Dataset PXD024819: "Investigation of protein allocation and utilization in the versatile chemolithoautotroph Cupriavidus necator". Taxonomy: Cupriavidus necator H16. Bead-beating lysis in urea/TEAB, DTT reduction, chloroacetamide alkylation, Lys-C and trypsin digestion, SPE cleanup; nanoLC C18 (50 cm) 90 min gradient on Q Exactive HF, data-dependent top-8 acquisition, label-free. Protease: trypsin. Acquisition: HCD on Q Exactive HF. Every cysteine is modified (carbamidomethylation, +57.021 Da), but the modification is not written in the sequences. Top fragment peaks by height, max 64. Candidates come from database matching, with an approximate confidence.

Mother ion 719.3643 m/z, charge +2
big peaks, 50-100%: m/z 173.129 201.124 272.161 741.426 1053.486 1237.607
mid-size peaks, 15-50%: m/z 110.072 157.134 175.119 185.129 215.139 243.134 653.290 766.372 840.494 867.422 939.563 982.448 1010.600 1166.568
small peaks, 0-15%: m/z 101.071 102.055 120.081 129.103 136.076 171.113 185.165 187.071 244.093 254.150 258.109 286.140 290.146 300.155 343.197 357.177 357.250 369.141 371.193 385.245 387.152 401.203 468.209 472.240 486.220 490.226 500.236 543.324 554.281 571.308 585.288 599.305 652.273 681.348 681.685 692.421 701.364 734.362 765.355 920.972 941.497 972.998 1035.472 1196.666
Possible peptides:
1) TVAIADTIYAEDR (prob. 0.99)
Chemical formula: C62H100N16O23
Calculated monoisotopic mass: 1436.7147 Da
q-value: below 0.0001
From protein: Alanyl-tRNA editing protein (H16_A2657, Q0K8D4)
Protein positions: 57-69
Species: Cupriavidus necator
Precursor neutral mass: 1436.714 Da
Peak labels: Imm-E (102.055), Imm-Y (136.076), int AI-CO (157.134), int VA (171.113), a2 (173.129), y1 (175.119), int AI (185.129), int AD (187.071), b2 (201.124), int TI (215.139), b3-H2O (254.150), b3 (272.161), y2 (290.146), a4 (357.250), int AIAD (371.193), b4 (385.245), int IADT (401.203), y4 (490.226), b6 (571.308), y5 (653.290), y6 (766.372), y7 (867.422), y8 (982.448), y9-H2O (1035.472), y9 (1053.486), y10 (1166.568), y11 (1237.607)
Likely also present: IEGEAVVPTPASLR, 2+, precursor 719.90. Ions: b2 (243.134), b3 (300.155), b5 (500.236), y5 (543.324), b6 (599.305), y7 (741.426), y8 (840.494), y9 (939.563), y10 (1010.600), y12 (1196.666)